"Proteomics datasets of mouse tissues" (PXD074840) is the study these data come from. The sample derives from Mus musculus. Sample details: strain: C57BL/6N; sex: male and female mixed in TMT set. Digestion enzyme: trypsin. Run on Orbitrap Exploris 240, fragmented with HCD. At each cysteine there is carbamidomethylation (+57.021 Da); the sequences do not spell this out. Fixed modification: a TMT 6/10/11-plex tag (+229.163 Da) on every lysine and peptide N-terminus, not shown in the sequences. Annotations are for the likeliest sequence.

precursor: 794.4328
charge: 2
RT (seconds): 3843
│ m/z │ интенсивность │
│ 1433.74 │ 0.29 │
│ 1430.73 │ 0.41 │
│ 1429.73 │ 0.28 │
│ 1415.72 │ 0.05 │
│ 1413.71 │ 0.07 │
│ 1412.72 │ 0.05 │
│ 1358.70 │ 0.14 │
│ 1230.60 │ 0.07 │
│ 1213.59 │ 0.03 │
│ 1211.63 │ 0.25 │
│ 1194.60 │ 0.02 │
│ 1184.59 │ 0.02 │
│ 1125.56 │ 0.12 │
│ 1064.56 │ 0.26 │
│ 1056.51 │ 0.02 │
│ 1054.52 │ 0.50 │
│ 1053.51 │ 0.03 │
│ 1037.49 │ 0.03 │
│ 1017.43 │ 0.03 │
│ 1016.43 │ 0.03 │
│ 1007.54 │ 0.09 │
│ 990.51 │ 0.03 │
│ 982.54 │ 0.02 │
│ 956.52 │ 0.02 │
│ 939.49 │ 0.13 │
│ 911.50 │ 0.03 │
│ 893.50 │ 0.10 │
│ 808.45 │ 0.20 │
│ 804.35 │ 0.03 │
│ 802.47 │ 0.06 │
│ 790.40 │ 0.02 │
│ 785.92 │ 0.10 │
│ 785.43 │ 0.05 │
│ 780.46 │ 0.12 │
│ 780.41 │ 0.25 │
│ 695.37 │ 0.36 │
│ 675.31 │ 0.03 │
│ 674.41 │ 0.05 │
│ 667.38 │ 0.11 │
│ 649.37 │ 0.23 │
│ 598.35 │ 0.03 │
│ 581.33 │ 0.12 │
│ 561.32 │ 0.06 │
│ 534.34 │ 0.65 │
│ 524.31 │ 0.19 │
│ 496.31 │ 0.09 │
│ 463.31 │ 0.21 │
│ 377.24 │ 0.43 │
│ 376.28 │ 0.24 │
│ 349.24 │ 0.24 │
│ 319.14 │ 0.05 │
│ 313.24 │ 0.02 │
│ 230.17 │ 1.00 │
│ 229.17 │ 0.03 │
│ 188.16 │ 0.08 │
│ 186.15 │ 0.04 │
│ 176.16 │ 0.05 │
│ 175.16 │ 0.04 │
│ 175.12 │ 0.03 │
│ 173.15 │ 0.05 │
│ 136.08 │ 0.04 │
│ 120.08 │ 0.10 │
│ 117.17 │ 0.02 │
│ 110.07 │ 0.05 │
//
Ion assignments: 376.28 = y1 | 463.31 = y2 | 534.34 = y3 | 649.37 = y4 | 780.41 = y5 | 893.50 = y6 | 1007.54 = y7 | 1064.56 = y8 | 1211.63 = y9 | 377.24 = b1 | 524.31 = b2 | 581.33 = b3 | 695.37 = b4 | 808.45 = b5 | 939.49 = b6 | 1054.52 = b7 | 1125.56 = b8 | 990.51 = y7-NH3 | 1037.49 = b7-NH3 | 349.24 = a1 | 496.31 = a2 | 667.38 = a4 | 780.46 = a5 | 911.50 = a6 | 785.43 = prec-H2O²⁺ | 785.92 = prec-NH3²⁺ | 319.14 = int. FGN | 120.08 = Imm-F | 230.17 = intact tag
Candidates:
1. FFGNLMDASK - 99%
Theoretical neutral mass: 1586.8532 Da
Precursor mass error: -1.4 ppm
Explained intensity: 73%
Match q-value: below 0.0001
Source protein: Phosphoglucomutase-1 (Pgm1, Q9D0F9)
Taxon: Mus musculus
Observed mass: 1586.851 Da